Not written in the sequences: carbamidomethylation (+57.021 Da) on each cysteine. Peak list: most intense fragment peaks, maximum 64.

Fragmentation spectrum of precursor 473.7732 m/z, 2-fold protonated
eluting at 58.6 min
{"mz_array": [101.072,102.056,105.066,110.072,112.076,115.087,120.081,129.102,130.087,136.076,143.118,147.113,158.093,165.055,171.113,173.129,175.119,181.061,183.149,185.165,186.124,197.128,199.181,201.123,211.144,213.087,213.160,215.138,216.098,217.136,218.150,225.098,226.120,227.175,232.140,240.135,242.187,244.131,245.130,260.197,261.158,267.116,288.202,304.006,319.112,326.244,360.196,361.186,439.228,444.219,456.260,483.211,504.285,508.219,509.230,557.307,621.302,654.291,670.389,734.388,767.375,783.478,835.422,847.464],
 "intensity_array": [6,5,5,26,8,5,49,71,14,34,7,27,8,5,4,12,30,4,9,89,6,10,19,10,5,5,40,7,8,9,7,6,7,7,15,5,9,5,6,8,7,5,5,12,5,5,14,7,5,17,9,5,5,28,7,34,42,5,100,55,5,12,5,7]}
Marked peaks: 175.119 y1, 232.140 y2, 361.186 y3, 508.219 y4, 621.302 y5, 734.388 y6, 847.464 y7, 213.160 b2, 326.244 b3, 158.093 y1-NH3, 444.219 y4-CH4SO, 557.307 y5-CH4SO, 670.389 y6-CH4SO, 783.478 y7-CH4SO, 185.165 a2, 102.056 immonium E
Candidate peptides:
1. VIIIM[Oxidation]EGR: confident, 99%
PTMs: oxidation on M5
Formula: C41H75N11O12S
Calculated mass: 945.5317 Da
Precursor error: +0.1 ppm
Intensity explained: 49%
From protein: ADP/GDP-polyphosphate phosphotransferase (ppk2, A0AAI8MHA8)
Residues whose order the peaks leave open: none

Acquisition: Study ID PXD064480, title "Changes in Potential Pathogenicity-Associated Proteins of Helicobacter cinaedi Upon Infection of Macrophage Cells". Taxon: Helicobacter cinaedi CCUG 18818 = ATCC BAA-847. Conditions of this sample: strain: ATCC BAA-847. Proteins were cut into peptides with trypsin. The measurements were made on Q Exactive HF.